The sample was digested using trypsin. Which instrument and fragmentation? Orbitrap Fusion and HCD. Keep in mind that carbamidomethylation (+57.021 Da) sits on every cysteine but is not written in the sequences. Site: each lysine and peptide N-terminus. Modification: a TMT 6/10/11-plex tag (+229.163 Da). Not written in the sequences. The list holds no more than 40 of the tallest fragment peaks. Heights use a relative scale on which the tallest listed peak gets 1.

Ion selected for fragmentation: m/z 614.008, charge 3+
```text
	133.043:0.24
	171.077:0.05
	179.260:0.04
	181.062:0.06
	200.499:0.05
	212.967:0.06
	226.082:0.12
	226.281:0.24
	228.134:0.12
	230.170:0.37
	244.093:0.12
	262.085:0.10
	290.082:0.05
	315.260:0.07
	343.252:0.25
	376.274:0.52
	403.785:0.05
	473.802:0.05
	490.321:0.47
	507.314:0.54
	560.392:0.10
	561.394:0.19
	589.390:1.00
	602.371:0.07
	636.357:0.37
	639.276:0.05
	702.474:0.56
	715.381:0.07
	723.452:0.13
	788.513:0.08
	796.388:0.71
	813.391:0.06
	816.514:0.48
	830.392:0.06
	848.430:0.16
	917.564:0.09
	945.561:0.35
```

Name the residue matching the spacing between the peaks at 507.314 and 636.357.
Delta = 129.043; match: glutamate (E) (residue mass 129.043).

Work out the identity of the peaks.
{"b3": 589.390, "y4": 796.388, "b4": 702.474, "y2": 507.314, "y1": 376.274, "b5": 816.514, "b2": 490.321, "tag ion": 230.170, "y3": 636.357, "b6": 945.561, "b1": 343.252, "immonium C(cam)": 133.043, "a3": 561.394, "internal IN": 228.134, "internal NE": 244.093, "internal NE-H2O": 226.082, "a6": 917.564, "a1": 315.260}

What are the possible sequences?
{"LFVINEVCEMK": "near certain"}

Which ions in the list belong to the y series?
y1, y2, y3 and y4.

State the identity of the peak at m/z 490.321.
The signal at m/z 490.321 corresponds to b2, namely the first 2 residues (LF), charge 1+.